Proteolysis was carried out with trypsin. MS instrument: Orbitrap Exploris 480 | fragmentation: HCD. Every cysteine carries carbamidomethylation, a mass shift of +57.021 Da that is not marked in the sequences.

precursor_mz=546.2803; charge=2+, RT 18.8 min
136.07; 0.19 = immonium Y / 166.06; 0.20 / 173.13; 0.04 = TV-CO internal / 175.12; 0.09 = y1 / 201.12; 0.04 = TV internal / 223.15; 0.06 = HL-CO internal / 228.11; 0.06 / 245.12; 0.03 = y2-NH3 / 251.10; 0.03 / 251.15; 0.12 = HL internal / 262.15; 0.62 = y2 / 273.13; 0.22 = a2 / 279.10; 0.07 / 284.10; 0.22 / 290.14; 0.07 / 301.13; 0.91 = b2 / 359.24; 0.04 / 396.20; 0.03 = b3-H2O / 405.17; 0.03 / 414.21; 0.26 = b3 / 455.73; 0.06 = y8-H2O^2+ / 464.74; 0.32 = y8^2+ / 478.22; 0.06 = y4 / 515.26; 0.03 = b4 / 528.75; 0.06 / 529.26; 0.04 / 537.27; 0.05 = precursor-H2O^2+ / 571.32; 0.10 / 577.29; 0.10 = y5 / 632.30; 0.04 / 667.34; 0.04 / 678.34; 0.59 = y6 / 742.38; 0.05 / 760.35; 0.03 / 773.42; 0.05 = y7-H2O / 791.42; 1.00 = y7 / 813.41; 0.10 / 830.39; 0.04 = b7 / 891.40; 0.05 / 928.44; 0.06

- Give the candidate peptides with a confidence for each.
  1) YHLTVTDSR, 99%

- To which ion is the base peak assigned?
  You are looking at y7 at m/z 791.42, which corresponds to the last 7 residues (LTVTDSR), charge 1+.

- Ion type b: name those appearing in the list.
  b2, b3, b4 and b7.

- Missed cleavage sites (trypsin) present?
  No, none.